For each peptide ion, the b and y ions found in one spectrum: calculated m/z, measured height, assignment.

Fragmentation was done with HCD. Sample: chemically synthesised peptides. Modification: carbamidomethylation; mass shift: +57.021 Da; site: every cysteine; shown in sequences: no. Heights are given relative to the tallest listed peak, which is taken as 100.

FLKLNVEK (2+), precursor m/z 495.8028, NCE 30
147.113 ... 21 y1 | 261.160 ... 17 b2 | 276.155 ... 16 y2 | 365.727 ... 3 y6^2
375.224 ... 14 y3 | 389.255 ... 3 b3 | 422.269 ... 17 y7^2 | 616.382 ... 8 b5
715.450 ... 7 b6 | 730.446 ... 100 y6 | 843.530 ... 27 y7

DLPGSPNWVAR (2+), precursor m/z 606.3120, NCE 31
175.119 ... 3 y1 | 229.118 ... 4 b2 | 246.156 ... 4 y2 | 345.224 ... 5 y3
371.703 ... 10 y6^2 | 415.219 ... 6 y7^2 | 492.257 ... 100 y9^2 | 531.304 ... 7 y4
645.347 ... 4 y5 | 742.399 ... 35 y6 | 829.432 ... 11 y7 | 886.453 ... 23 y8
983.506 ... 22 y9

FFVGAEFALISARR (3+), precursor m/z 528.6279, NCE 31
175.119 ... 8 y1 | 295.144 ... 17 b2 | 467.285 ... 4 y8^2 | 489.289 ... 2 y4
531.806 ... 3 y9^2 | 567.325 ... 5 y10^2 | 595.836 ... 61 y11^2 | 645.370 ... 100 y12^2
718.904 ... 17 y13^2

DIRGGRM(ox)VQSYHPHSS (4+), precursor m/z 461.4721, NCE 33
106.050 ... 40 y1 | 193.082 ... 64 y2 | 214.100 ... 4 y4^2 | 229.118 ... 5 b2
243.110 ... 4 y6^3 | 282.630 ... 19 y5^2 | 328.185 ... 9 b6^2 | 330.141 ... 33 y3
343.847 ... 6 b9^3 | 372.857 ... 5 b10^3 | 401.703 ... 8 b7^2 | 427.194 ... 97 y4
442.241 ... 24 b4 | 451.237 ... 33 b8^2 | 472.898 ... 19 b12^3 | 515.267 ... 28 b9^2
550.935 ... 19 b14^3 | 558.783 ... 61 b10^2 | 564.253 ... 11 y5 | 579.946 ... 10 b15^3
640.314 ... 84 b11^2 | 708.844 ... 100 b12^2 | 814.348 ... 6 y7

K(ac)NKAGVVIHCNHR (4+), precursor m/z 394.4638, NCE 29
175.119 ... 16 y1 | 207.129 ... 2 b3^2 | 242.648 ... 2 b4^2 | 271.158 ... 4 b5^2
279.470 ... 1 y6^3 | 285.156 ... 14 b2 | 293.629 ... 6 y4^2 | 312.178 ... 7 y2
312.492 ... 4 y7^3 | 362.159 ... 100 y5^2 | 413.251 ... 9 b3 | 418.701 ... 42 y6^2
426.221 ... 12 y3 | 430.900 ... 3 y11^3 | 468.235 ... 44 y7^2 | 468.914 ... 6 y12^3
484.288 ... 6 b4 | 517.769 ... 7 y8^2 | 541.309 ... 23 b5 | 546.280 ... 24 y9^2
581.799 ... 18 y10^2 | 586.251 ... 58 y4 | 640.378 ... 14 b6 | 723.310 ... 42 y5
739.446 ... 4 b7 | 836.394 ... 12 y6 | 935.463 ... 3 y7

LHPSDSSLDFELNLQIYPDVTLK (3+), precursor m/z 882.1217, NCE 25
147.113 ... 3 y1 | 251.150 ... 28 b2 | 260.197 ... 4 y2 | 336.700 ... 3 y6^2
361.245 ... 13 y3 | 418.232 ... 1 y7^2 | 460.313 ... 4 y4 | 476.722 ... 3 b9^2
538.803 ... 6 y9^2 | 550.262 ... 10 b5 | 575.340 ... 1 y5 | 595.345 ... 6 y10^2
614.778 ... 28 b11^2 | 652.366 ... 1 y11^2 | 671.320 ... 19 b12^2 | 672.393 ... 55 y6
708.909 ... 1 y12^2 | 728.341 ... 54 b13^2 | 784.883 ... 48 b14^2 | 835.456 ... 100 y7
837.410 ... 10 b8 | 848.912 ... 40 b15^2 | 905.455 ... 31 b16^2 | 948.540 ... 79 y8
952.437 ... 18 b9 | 986.986 ... 7 b17^2 | 1076.599 ... 64 y9 | 1099.505 ... 10 b10
1189.683 ... 19 y10 | 1197.607 ... 13 y21^2 | 1228.548 ... 42 b11 | 1303.726 ... 18 y11
1341.632 ... 18 b12 | 1416.810 ... 4 y12 | 1455.675 ... 13 b13 | 1568.759 ... 9 b14
1696.818 ... 3 b15

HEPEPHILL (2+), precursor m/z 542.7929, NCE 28
132.102 ... 1 y1 | 245.186 ... 6 y2 | 267.109 ... 46 b2 | 364.162 ... 100 b3
420.704 ... 50 b7^2 | 477.246 ... 18 b8^2 | 493.204 ... 11 b4 | 495.329 ... 1 y4
590.257 ... 6 b5 | 592.382 ... 17 y5 | 727.316 ... 22 b6 | 818.477 ... 25 y7
840.400 ... 4 b7 | 947.520 ... 2 y8

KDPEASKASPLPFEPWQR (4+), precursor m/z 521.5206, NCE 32
175.119 ... 9 y1 | 244.129 ... 10 b2 | 245.132 ... 15 y3^2 | 293.658 ... 36 y4^2
303.178 ... 8 y2 | 457.733 ... 16 b9^2 | 470.225 ... 4 b4 | 480.240 ... 12 y7^2
489.257 ... 15 y3 | 506.259 ... 10 b10^2 | 541.262 ... 5 b5 | 562.801 ... 64 b11^2
585.309 ... 2 y9^2 | 586.310 ... 100 y4 | 611.327 ... 7 b12^2 | 628.294 ... 4 b6
684.862 ... 7 b13^2 | 715.352 ... 20 y5 | 749.383 ... 2 b14^2 | 756.389 ... 1 b7
827.426 ... 2 b8 | 862.421 ... 15 y6 | 914.458 ... 4 b9 | 959.473 ... 13 y7
1124.595 ... 1 b11

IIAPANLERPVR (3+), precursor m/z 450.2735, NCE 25
227.175 ... 14 b2 | 298.213 ... 2 b3 | 477.778 ... 1 y8^2 | 526.304 ... 32 y9^2
561.823 ... 100 y10^2 | 618.365 ... 15 y11^2

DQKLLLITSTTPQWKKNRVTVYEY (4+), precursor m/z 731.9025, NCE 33
182.081 ... 67 y1 | 243.140 ... 2 b4^2 | 244.093 ... 26 b2 | 299.682 ... 2 b5^2
311.124 ... 6 y2 | 356.224 ... 7 b6^2 | 372.188 ... 13 b3 | 412.766 ... 4 b7^2
463.289 ... 8 b8^2 | 474.187 ... 5 y3 | 485.272 ... 41 b4 | 586.309 ... 2 y9^2
598.356 ... 64 b5 | 650.356 ... 2 y10^2 | 711.440 ... 100 b6 | 720.409 ... 3 b13^2
743.396 ... 6 y11^2 | 824.524 ... 17 b7 | 855.952 ... 56 y13^2 | 906.476 ... 17 y14^2
925.572 ... 2 b8 | 929.473 ... 4 y7 | 956.999 ... 15 y15^2 | 1000.515 ... 33 y16^2
1043.516 ... 8 y8 | 1051.039 ... 45 y17^2 | 1107.581 ... 6 y18^2 | 1171.611 ... 9 y9
1299.706 ... 5 y10 | 1485.785 ... 2 y11

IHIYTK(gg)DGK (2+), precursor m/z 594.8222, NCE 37
147.113 ... 5 y1 | 204.134 ... 18 y2 | 251.150 ... 100 b2 | 319.161 ... 13 y3
364.234 ... 22 b3 | 527.298 ... 1 b4 | 538.280 ... 15 y8^2 | 561.299 ... 19 y4
662.347 ... 25 y5 | 825.410 ... 47 y6 | 938.494 ... 42 y7 | 1075.553 ... 1 y8